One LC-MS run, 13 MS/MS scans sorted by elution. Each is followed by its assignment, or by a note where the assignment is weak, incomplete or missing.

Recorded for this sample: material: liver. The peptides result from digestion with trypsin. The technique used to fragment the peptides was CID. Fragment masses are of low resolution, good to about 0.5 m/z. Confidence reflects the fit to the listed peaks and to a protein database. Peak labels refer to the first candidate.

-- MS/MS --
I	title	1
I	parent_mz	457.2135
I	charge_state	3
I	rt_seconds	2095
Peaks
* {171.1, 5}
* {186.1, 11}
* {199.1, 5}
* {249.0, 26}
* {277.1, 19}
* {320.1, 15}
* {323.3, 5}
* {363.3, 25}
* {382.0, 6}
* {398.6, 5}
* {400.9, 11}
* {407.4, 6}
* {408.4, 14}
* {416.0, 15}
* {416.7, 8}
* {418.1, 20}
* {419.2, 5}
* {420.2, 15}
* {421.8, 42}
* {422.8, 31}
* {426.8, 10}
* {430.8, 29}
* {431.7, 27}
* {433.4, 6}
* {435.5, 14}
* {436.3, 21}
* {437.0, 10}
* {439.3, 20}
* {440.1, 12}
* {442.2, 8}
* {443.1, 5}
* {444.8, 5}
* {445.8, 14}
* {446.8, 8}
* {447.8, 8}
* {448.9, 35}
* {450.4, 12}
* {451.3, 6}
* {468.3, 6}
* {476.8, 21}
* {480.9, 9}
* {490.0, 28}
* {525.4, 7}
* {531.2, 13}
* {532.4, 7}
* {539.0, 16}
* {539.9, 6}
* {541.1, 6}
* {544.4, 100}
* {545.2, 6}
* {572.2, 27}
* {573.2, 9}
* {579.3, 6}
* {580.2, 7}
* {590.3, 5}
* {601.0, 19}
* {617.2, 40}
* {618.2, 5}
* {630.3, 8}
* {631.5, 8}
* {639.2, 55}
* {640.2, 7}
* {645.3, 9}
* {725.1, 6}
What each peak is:
ion	m/z
y3	418.1
y4	531.2
y5	645.3
y5++	323.3
y6++	416.7
b4	468.3
b7++	420.2
b8++	476.8
b6++ or b3-H2O	363.3
y3 isotope	419.2
Candidates, best first: {"[+57.0215]-HGESAWNLENR": "50%", "H[+57.0215]GESAWNLENR": "20%", "HGE[+57.0215]SAWNLENR": "5%", "anything else": "25%"}
The fragments leave the site open.
Observed mass: 1368.619 Da

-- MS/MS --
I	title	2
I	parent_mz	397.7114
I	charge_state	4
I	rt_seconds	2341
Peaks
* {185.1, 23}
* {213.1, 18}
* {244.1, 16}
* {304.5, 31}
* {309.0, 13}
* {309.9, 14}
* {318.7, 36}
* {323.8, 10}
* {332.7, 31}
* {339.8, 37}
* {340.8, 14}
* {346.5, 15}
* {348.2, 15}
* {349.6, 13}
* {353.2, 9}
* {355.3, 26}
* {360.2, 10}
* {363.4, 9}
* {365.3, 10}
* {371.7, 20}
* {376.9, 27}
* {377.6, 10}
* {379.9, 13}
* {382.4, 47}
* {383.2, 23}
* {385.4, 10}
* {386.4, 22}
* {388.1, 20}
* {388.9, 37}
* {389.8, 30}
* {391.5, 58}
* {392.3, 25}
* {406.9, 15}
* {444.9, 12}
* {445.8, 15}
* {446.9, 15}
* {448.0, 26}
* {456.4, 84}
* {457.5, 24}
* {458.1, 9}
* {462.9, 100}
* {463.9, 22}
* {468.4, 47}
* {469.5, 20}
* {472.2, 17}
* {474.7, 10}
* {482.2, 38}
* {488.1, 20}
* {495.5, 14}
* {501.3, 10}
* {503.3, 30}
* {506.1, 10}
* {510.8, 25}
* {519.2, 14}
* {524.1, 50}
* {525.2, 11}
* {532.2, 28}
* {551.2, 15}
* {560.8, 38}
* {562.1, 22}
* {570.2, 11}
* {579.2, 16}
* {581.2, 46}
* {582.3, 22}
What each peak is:
ion	m/z
y4	468.4
y5	581.2
y8++	462.9
b4	551.2
b5++	332.7
b9++	560.8
y4 isotope	469.5
y5 isotope	582.3
Candidates, best first: {"[+57.0215]-VHQEIDEVIGHVR": "30%", "VHQE[+57.0215]IDEVIGHVR": "5%", "VH[+57.0215]QEIDEVIGHVR": "5%", "anything else": "60%"}
The fragments leave the site open.
Observed mass: 1586.816 Da

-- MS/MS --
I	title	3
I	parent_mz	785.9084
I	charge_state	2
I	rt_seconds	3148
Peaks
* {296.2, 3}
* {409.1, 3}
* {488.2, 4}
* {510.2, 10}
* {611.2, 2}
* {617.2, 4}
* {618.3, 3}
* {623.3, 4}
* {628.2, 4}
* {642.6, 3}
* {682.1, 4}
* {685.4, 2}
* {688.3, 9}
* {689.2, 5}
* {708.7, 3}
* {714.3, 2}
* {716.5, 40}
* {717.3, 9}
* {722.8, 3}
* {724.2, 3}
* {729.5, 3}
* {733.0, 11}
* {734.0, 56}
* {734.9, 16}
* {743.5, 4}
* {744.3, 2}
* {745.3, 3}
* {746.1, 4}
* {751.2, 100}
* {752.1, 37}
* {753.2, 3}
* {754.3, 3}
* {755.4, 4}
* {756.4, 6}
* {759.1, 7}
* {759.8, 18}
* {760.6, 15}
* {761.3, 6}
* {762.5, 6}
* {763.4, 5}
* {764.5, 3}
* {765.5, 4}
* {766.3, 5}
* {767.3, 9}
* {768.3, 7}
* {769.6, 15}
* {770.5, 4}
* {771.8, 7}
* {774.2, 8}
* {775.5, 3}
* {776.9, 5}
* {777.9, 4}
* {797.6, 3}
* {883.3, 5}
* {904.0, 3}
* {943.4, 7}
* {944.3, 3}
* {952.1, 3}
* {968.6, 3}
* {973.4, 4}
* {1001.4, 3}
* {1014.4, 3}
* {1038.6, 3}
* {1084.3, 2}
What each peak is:
ion	m/z
y4	488.2
y5	617.2
y6	688.3
y9	943.4
y10	1014.4
b6	628.2
b9	883.3
b6-NH3	611.2
b8-H2O	766.3
b8-NH3	767.3
y6 isotope	689.2
y9 isotope	944.3
Candidates, best first: {"ANEELAGVVAEVQKN": "45%", "anything else": "55%"}
Observed mass: 1569.802 Da

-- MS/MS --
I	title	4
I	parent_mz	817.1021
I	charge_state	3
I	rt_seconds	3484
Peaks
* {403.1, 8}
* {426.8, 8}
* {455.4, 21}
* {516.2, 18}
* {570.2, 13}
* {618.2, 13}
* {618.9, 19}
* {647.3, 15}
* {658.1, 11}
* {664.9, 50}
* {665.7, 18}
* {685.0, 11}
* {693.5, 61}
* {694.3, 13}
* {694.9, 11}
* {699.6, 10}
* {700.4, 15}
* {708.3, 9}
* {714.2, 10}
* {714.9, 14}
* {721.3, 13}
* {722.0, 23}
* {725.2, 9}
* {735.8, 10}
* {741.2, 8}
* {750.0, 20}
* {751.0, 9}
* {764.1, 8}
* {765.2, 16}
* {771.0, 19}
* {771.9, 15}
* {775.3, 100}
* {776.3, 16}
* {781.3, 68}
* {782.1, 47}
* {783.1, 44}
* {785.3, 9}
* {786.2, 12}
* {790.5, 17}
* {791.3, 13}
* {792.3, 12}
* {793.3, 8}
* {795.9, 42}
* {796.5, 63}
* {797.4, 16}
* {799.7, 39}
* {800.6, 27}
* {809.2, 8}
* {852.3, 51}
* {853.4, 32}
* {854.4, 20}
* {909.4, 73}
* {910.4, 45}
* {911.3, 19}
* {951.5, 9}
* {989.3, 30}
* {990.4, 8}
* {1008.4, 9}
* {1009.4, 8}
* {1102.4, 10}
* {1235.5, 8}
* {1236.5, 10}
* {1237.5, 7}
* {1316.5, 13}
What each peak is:
ion	m/z
y7	909.4
y7++	455.4
y8	1008.4
y10	1236.5
y10++	618.9
b14++	664.9
b15++	721.3
b16++	771.0
y7 isotope	910.4
y10 isotope	1237.5
Candidates, best first: {"AGGLATTGDKDILDIVPTEIH[+57.0215]QK": "25%", "AGGLATTGDKDILDIVPTE[+57.0215]IHQK": "10%", "anything else": "65%"}
The fragments leave the site open.
Observed mass: 2448.284 Da

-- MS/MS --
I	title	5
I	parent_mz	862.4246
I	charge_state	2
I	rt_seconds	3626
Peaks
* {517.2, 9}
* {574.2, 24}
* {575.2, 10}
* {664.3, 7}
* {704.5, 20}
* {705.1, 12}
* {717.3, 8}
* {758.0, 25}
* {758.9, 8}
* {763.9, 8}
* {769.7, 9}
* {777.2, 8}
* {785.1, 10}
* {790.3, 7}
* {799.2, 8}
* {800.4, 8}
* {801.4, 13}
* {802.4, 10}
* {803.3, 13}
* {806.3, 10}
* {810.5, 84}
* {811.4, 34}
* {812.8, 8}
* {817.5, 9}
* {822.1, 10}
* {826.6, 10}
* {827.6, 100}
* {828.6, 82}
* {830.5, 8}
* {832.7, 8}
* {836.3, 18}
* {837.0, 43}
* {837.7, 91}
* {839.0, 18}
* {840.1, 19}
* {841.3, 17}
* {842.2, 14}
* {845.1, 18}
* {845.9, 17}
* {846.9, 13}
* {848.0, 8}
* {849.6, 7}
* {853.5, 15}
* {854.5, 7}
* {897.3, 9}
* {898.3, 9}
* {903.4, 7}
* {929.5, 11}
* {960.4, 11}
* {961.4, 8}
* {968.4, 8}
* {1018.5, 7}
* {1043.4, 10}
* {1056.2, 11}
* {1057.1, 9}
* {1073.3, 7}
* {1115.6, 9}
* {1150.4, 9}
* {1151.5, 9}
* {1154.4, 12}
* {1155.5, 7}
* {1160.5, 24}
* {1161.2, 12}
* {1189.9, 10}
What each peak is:
ion	m/z
y4	517.2
y5	574.2
y7	801.4
y8	929.5
y9	1115.6
b9	1150.4
b6-H2O	777.2
p-H2O++	853.5
y5 isotope	575.2
Candidates, best first: {"[+57.0215]-FSSETWQNLGTLQR": "35%", "ISYTGELGWELYHR": "5%", "anything else": "60%"}
Another sequence also explains some of the peaks.
Observed mass: 1722.835 Da

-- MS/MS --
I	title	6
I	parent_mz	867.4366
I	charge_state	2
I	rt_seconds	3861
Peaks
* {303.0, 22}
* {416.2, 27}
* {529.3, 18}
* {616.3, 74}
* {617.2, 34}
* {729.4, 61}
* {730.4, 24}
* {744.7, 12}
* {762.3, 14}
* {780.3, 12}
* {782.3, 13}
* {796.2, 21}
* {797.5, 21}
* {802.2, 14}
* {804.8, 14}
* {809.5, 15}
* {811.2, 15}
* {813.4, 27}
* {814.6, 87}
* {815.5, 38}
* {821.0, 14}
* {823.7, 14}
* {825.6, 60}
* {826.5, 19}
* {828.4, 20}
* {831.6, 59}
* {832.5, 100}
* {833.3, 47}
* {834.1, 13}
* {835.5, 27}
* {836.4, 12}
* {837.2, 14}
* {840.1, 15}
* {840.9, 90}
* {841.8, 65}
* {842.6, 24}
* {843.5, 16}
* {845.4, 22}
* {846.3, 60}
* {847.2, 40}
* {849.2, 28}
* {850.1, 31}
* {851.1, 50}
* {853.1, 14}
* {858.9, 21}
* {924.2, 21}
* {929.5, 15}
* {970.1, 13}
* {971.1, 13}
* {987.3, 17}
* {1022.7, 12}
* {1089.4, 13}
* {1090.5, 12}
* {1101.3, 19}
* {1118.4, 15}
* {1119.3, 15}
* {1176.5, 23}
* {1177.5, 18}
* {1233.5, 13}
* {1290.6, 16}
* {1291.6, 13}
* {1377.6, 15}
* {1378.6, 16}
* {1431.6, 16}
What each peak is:
ion	m/z
y3	303.0
y4	416.2
y5	529.3
y6	616.3
y7	729.4
y8	828.4
y9	929.5
y10	1089.4
y11	1176.5
y12	1290.6
y13	1377.6
b11	1118.4
b14	1431.6
b10-H2O	987.3
y6 isotope	617.2
y7 isotope	730.4
y11 isotope	1177.5
y12 isotope	1291.6
y13 isotope	1378.6
Candidates, best first: {"[+57.0215]-GGNASNSC[+57.0215]TVLSLLGAR": "40%", "anything else": "60%"}
Observed mass: 1732.859 Da

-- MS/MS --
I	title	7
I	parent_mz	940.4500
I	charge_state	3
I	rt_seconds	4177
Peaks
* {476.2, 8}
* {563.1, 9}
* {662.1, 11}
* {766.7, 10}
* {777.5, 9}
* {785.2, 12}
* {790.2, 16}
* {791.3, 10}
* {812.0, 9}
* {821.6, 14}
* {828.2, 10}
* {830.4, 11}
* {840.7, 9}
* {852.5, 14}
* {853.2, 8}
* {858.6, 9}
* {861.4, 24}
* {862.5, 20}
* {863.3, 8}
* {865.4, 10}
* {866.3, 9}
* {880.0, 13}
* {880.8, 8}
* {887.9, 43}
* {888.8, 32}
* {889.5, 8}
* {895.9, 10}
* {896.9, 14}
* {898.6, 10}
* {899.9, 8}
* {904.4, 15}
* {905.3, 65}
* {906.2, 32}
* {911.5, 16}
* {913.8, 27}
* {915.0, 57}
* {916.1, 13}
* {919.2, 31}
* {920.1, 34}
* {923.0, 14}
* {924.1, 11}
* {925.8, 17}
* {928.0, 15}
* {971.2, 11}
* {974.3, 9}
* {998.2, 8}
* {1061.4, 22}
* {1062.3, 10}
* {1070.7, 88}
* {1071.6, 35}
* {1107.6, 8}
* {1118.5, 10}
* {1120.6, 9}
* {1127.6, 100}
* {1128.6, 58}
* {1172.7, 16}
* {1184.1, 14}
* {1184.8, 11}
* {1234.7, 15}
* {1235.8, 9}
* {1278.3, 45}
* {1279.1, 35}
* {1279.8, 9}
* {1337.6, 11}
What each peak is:
ion	m/z
y4	476.2
y5	563.1
y6	662.1
y7	790.2
y8	861.4
y9	974.3
y10	1061.4
y20++	1070.7
y21++	1127.6
y22++	1184.1
y23++	1234.7
y24++	1278.3
b15++	830.4
b16++	880.0
b22++	1172.7
b24++	1279.8
b9-NH3	998.2
y7 isotope	791.3
y10 isotope	1062.3
Candidates, best first: {"TYSTINPTDGSVIC[+57.0215]QVSLAQVSDVDK with a sodium ion in place of a proton (+21.982 Da) (unlocalised)": "90%"}
Observed mass: 2818.328 Da

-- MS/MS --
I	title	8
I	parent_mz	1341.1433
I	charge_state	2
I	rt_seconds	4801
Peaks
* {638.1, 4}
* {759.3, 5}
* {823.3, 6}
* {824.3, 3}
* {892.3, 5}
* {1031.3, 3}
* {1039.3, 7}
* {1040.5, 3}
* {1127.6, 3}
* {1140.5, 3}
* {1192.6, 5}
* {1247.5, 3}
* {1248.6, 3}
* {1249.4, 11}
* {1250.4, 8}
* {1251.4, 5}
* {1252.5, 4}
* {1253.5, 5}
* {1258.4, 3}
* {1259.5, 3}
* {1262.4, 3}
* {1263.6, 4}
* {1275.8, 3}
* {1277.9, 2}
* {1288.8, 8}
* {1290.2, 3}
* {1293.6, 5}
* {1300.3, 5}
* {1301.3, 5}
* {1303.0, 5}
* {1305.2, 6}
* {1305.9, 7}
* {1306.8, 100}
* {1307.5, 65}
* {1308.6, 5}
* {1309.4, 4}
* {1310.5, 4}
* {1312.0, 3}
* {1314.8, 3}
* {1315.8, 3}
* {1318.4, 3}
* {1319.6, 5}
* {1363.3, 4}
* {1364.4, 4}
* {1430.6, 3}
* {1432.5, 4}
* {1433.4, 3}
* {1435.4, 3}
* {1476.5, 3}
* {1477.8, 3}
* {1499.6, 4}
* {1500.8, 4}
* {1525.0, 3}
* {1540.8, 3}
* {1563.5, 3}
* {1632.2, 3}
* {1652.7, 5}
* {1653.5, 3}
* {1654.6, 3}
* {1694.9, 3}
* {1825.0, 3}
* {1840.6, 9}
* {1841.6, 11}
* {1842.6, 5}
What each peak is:
ion	m/z
y8	1039.3
y10	1249.4
y11	1363.3
y13	1563.5
y16	1840.6
b12	1247.5
b13	1318.4
b14	1432.5
b6-NH3	638.1
b8-H2O	823.3
y8 isotope	1040.5
b12 isotope	1248.6
y10 isotope	1250.4
y11 isotope	1364.4
b14 isotope	1433.4
y16 isotope	1841.6
Candidates, best first: {"[+57.0215]-LQGDALSVGGYEANPIFWEEVSDK": "35%", "anything else": "65%"}
Observed mass: 2680.272 Da

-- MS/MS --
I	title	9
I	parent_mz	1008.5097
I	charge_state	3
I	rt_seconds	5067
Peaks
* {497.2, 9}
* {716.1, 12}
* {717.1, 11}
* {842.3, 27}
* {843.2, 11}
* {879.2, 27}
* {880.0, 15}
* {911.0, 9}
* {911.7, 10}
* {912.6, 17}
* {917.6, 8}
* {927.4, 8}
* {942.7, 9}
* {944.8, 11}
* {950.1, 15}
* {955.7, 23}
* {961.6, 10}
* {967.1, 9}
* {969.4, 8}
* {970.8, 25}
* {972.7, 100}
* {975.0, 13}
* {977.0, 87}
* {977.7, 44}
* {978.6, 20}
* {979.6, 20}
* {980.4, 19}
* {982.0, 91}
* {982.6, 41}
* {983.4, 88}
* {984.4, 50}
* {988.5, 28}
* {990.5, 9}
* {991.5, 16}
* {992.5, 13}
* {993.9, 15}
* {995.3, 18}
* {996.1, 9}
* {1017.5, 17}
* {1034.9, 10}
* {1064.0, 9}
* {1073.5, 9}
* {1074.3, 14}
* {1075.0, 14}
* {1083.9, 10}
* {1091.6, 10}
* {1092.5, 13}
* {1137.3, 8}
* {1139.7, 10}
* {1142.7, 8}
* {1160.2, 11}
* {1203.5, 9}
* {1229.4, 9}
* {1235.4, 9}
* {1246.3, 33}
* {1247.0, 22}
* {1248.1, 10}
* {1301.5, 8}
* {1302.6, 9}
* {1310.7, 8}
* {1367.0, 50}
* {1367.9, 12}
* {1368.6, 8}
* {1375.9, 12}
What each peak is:
ion	m/z
y7	842.3
y8	955.7
y15++	879.2
y17++	1017.5
y18++	1074.3
y21++	1246.3
y23++	1367.0
y23+++	911.7
b8	991.5
b15++	950.1
b17++	1034.9
b18++	1091.6
y22-H2O++	1301.5
y7 isotope	843.2
Candidates, best first: {"YQLQSQENFEPFM[+57.0215]KAIGLPEDLIQK": "20%", "YQLQSQENFEPFMK[+57.0215]AIGLPEDLIQK": "15%", "anything else": "65%"}
The fragments leave the site open.
Observed mass: 3022.507 Da

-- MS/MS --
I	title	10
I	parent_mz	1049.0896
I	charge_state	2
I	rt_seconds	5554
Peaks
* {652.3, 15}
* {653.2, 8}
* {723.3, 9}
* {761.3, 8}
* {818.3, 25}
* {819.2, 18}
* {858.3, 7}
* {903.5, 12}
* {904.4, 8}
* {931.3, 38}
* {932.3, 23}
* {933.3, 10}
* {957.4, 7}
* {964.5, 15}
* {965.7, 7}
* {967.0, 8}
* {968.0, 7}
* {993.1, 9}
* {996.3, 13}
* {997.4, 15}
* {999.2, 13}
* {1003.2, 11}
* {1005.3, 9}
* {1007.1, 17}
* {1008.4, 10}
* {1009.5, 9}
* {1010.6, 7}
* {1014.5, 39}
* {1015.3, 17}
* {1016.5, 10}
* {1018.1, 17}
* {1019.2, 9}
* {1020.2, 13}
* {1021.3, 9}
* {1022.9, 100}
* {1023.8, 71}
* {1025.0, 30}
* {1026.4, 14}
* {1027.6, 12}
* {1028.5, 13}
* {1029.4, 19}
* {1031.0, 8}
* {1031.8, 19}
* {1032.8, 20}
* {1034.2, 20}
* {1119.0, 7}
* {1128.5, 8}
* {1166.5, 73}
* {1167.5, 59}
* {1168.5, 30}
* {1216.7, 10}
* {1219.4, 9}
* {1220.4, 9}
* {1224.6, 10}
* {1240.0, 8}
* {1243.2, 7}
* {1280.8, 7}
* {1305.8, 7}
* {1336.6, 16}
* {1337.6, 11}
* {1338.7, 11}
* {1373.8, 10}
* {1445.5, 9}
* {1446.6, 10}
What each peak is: -
Candidates, best first: not identified
Observed mass: 2096.165 Da

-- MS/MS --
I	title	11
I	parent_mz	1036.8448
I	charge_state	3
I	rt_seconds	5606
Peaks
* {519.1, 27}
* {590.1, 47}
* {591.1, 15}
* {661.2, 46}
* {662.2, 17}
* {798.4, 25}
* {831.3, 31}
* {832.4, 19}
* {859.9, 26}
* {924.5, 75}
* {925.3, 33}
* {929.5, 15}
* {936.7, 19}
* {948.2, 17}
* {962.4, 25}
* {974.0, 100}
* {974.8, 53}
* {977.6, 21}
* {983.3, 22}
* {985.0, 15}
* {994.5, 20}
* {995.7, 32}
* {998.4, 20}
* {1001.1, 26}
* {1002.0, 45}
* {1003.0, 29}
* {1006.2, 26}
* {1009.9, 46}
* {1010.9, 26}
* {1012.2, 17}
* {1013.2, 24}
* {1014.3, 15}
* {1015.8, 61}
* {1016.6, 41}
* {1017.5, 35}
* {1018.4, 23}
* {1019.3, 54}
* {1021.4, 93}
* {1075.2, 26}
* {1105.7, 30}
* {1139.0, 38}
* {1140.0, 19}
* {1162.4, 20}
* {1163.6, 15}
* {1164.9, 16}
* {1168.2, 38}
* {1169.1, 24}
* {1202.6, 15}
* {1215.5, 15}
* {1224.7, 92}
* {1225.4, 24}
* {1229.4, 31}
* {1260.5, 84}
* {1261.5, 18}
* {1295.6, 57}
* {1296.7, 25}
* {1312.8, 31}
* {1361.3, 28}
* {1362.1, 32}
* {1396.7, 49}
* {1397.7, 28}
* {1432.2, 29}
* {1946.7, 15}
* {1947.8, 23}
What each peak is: -
Candidates, best first: unidentified
Observed mass: 3107.513 Da

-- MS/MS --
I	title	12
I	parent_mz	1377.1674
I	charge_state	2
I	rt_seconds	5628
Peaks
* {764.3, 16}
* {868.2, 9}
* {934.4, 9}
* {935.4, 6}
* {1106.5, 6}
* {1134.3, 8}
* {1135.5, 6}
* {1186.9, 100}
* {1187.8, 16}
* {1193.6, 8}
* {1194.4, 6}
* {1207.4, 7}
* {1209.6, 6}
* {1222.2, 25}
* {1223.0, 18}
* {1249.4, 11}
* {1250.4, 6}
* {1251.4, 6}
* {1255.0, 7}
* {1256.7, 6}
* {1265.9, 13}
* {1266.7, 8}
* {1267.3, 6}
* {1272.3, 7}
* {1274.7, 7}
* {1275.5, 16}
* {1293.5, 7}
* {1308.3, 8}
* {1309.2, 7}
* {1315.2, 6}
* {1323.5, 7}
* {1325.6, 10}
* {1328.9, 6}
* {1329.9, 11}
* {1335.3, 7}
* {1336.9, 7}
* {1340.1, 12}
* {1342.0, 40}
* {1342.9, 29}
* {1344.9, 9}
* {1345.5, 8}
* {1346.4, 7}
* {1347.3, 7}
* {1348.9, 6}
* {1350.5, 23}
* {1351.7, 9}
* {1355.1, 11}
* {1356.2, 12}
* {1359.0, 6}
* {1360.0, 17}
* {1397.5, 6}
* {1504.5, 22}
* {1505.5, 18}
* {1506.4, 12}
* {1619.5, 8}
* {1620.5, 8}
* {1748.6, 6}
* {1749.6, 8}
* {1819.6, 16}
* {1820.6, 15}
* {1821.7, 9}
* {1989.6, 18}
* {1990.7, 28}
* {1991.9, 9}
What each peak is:
ion	m/z
y11	1207.4
y12	1308.3
y14	1504.5
y15	1619.5
y16	1748.6
y17	1819.6
y19	1989.6
y22++	1186.9
y23++	1222.2
b6	764.3
b8	934.4
b10	1134.3
b11	1249.4
b8 isotope	935.4
b10 isotope	1135.5
b11 isotope	1250.4
y12 isotope	1309.2
y14 isotope	1505.5
y15 isotope	1620.5
y17 isotope	1820.6
Candidates, best first: {"YFAPWVGIAEDPVTGSAHTVLSSYW": "99%"}
Modifications: none
Elemental formula: C131H181N29O37
Bond coverage: 9 of 24
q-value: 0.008
Observed mass: 2752.320 Da

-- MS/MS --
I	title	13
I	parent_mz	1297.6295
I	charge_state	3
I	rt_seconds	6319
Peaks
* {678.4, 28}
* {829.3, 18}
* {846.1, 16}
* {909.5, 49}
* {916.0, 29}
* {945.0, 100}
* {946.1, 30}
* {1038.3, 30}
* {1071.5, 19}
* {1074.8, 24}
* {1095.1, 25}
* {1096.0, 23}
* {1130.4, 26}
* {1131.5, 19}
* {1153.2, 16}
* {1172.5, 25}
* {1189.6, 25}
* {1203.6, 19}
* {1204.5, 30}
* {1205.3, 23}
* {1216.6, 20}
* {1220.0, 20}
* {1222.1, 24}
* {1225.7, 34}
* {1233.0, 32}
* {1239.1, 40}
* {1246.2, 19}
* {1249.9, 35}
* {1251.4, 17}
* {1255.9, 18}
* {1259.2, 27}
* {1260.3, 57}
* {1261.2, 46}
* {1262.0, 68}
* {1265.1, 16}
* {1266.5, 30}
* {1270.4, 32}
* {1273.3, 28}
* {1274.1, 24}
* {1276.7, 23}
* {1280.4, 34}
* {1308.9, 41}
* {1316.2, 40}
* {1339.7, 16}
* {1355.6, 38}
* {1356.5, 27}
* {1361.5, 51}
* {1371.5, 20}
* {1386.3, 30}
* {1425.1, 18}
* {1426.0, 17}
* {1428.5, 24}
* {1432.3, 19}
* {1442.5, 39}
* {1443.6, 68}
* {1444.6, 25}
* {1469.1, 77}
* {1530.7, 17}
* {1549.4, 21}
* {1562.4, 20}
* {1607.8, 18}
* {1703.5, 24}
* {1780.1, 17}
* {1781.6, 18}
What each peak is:
ion	m/z
y11	1355.6
y11++	678.4
y12	1442.5
y16++	909.5
y17++	945.0
y19++	1038.3
y20++	1095.1
y21++	1130.4
y22++	1204.5
y26++	1425.1
y27++	1469.1
b22++	1189.6
y11 isotope	1356.5
Candidates, best first: {"ILEDLNAWSEAQNFANSVAC[+57.0215]GSASPAE[+57.0215]LVQC[+57.0215]LLQK": "20%", "ILEDLNAWSEAQNFANSVAC[+57.0215]GSASPAELVQC[+57.0215]LLQK[+57.0215]": "10%", "anything else": "70%"}
The fragments leave the site open.
Observed mass: 3889.867 Da